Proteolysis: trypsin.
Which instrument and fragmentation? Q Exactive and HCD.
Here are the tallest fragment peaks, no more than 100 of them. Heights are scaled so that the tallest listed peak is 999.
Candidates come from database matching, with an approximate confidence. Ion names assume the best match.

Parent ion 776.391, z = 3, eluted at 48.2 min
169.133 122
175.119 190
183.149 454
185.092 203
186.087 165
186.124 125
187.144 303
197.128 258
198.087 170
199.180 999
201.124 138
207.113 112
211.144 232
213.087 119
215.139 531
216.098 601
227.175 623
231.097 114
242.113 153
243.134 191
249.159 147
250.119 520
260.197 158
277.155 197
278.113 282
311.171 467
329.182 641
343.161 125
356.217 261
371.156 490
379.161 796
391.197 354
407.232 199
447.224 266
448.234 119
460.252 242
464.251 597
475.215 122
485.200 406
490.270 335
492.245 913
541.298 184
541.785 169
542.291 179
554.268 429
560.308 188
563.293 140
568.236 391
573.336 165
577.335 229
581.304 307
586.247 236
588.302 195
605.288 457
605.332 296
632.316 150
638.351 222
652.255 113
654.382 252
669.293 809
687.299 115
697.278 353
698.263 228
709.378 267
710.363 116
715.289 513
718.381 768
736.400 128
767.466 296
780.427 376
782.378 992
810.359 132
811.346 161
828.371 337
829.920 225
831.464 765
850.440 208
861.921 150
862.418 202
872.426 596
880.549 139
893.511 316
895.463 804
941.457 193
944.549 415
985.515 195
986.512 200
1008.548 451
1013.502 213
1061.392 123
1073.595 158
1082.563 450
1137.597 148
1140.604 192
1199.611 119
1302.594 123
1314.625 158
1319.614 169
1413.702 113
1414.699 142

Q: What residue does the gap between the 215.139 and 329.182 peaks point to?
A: Delta = 114.043; match: asparagine (N) (residue mass 114.043).

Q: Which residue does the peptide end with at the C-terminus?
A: Lysine, i.e. K.

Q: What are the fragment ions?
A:
187.144	a2+
197.128	b2-H2O+
215.139	b2+
242.113	internal PSG
260.197	y2+
311.171	b3-H2O+
329.182	b3+
356.217	internal EIL
371.156	internal PSGE
379.161	internal TNY
391.197	internal NYL
407.232	y3+
448.234	y7++
464.251	a4+
475.215	b4-NH3+
485.200	internal PSGEN
490.270	y4-CH4SO+
492.245	b4+
554.268	y4+
577.335	a5+
586.247	internal PSGENT
588.302	b5-NH3+
605.332	b5+
669.293	y5+
718.381	y6-CH4SO+
782.378	y6+
829.920	y15-CH4SO++
831.464	y7-CH4SO+
861.921	y15++
862.418	y15++ isotope
895.463	y7+
944.549	y8-CH4SO+
1008.548	y8+
1073.595	y9-CH4SO+
1137.597	y9+
1302.594	b12-NH3+
1319.614	b12+

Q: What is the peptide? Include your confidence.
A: ITNYLPSGENTEILLDM(ox)M(ox)IK
Estimated probability: 99%

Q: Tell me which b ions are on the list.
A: b2, b3, b4, b5 and b12.

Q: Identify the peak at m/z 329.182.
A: It is b3+ at m/z 329.182: the first 3 residues (ITN), charge 1+.